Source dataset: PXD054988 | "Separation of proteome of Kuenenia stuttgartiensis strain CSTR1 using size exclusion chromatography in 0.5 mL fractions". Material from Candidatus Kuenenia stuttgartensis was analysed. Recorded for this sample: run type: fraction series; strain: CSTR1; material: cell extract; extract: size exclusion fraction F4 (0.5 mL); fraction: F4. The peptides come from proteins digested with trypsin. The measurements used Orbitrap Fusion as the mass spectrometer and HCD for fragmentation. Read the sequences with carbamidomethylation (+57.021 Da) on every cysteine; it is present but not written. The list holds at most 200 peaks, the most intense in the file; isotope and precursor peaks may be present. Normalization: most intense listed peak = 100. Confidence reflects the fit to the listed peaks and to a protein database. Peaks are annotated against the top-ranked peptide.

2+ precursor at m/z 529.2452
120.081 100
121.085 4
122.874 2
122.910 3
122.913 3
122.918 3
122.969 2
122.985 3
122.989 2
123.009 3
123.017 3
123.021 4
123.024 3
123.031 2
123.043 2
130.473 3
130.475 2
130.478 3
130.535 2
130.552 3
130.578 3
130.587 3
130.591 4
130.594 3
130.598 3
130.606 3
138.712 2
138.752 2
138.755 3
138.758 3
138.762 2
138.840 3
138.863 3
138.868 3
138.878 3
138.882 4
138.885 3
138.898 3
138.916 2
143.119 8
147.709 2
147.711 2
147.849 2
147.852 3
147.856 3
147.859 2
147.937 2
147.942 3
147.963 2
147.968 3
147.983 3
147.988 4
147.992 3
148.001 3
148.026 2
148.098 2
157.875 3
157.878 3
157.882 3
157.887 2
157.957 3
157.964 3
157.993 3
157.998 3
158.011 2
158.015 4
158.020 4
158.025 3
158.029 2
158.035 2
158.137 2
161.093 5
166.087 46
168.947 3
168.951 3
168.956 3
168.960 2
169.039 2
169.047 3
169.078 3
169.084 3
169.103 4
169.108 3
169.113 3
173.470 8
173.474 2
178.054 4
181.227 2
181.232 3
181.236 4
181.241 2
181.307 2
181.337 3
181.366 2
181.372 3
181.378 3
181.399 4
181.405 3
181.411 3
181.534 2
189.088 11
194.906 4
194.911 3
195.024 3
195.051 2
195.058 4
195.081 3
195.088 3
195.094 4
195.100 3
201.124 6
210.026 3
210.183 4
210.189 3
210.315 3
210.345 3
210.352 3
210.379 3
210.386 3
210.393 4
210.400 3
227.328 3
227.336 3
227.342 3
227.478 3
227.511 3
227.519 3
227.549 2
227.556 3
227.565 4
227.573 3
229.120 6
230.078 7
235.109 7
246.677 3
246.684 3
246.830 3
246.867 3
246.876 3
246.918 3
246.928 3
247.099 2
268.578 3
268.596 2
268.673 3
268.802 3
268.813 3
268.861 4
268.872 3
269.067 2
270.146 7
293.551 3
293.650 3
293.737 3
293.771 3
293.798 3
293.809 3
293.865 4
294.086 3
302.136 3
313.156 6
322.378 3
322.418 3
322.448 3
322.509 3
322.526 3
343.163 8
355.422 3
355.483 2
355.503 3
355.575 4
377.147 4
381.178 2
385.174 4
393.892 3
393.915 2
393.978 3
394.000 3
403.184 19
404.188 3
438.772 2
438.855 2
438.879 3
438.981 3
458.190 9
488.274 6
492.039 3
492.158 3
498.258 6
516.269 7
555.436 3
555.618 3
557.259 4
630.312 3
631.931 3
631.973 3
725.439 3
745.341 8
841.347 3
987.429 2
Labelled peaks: F immonium at 120.08, y1 at 166.09, b4 at 403.18, b2 at 189.09, int DIND at 458.19, b7 at 745.34, int DIN at 343.16, b3-H2O at 270.15, b5 at 516.27, y2 at 313.16, b5-H2O at 498.26, a5 at 488.27, a2 at 161.09, int NDF at 377.15, F immonium M+1 at 121.09, b4-H2O at 385.17, int SVD at 302.14, b4 M+1 at 404.19, b6 at 630.31
Proposed peptide: TSVDINDFF (confidence 0.98)
Calculated mass: 1056.4764 Da; Mass error: -0.5 ppm; Intensity explained: 32%; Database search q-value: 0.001; Protein match: S-layer protein (KsCSTR_09970, A0A6G7GLF5); Protein's organism: Kuenenia stuttgartiensis; Precursor neutral mass: 1056.476 Da; Order not shown by the fragments: T1-S2, V3-D4